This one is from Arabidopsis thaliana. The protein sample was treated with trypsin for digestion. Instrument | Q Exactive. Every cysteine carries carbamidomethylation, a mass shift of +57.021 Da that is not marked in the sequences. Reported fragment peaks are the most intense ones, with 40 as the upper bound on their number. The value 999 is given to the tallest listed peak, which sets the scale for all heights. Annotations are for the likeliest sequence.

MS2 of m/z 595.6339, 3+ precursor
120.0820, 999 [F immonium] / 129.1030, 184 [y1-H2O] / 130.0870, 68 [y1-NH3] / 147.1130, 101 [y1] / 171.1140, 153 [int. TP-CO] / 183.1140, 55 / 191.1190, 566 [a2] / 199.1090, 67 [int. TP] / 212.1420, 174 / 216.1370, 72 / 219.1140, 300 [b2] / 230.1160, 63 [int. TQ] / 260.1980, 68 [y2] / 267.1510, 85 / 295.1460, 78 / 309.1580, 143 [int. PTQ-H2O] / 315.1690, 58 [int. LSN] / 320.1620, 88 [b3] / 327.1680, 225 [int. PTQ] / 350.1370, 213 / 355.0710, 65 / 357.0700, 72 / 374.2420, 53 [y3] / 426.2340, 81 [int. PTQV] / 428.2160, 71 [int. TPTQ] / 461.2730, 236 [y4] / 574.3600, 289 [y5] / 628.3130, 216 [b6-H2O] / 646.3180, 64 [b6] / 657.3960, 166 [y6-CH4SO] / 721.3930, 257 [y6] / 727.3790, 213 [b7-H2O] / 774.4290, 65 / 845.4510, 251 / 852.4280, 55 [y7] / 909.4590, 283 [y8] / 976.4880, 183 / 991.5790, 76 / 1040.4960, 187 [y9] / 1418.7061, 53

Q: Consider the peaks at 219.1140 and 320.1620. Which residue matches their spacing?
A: They sit 101.0480 apart, and that matches threonine (T) (residue mass 101.0477).

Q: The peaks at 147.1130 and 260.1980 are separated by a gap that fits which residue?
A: The difference is 113.0850, which corresponds to leucine or isoleucine (L/I), residue mass 113.0841.

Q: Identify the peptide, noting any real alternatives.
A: AFTPTQVMGMM[+15.9949]LSNLK (confidence 0.95)